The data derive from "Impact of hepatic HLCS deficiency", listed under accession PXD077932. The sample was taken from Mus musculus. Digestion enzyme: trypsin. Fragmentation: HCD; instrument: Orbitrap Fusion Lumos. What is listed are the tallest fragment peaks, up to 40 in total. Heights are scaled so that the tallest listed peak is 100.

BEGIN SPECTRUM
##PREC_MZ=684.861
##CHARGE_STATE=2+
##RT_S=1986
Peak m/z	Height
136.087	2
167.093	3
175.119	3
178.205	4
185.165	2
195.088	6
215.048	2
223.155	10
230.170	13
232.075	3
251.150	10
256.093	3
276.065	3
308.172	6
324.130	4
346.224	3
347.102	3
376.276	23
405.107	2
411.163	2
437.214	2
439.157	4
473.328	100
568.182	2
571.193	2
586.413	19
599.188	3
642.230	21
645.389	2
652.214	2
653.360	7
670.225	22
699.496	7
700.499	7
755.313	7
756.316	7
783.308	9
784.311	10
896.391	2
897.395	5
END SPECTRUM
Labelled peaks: [(167.09, "int. GH-CO"), (195.09, "int. GH"), (223.16, "int. HI-CO"), (230.17, "intact tag"), (232.08, "b2"), (251.15, "int. HI"), (276.07, "int. C(+57.02)D"), (308.17, "int. GHI"), (324.13, "int. EGH"), (347.10, "b3"), (376.28, "y1"), (405.11, "int. C(+57.02)DE"), (437.21, "int. EGHI"), (439.16, "int. DEGH"), (473.33, "y2"), (586.41, "y3"), (642.23, "a6"), (652.21, "b6-H2O"), (670.23, "b6"), (699.50, "y4"), (755.31, "a7"), (783.31, "b7"), (896.39, "b8")]
Peptide matches:
  AC(+57.02)DEGHIIPK(+229.16) 0.99
Molecular formula: C56[13C]4H98N15[15N]O18S
Monoisotopic mass: 1367.7070 Da
Share of listed intensity explained: 81%
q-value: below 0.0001
Organism: Mus musculus
Precursor neutral mass: 1367.707 Da
Order taken from the database: A1-C2, E4-H6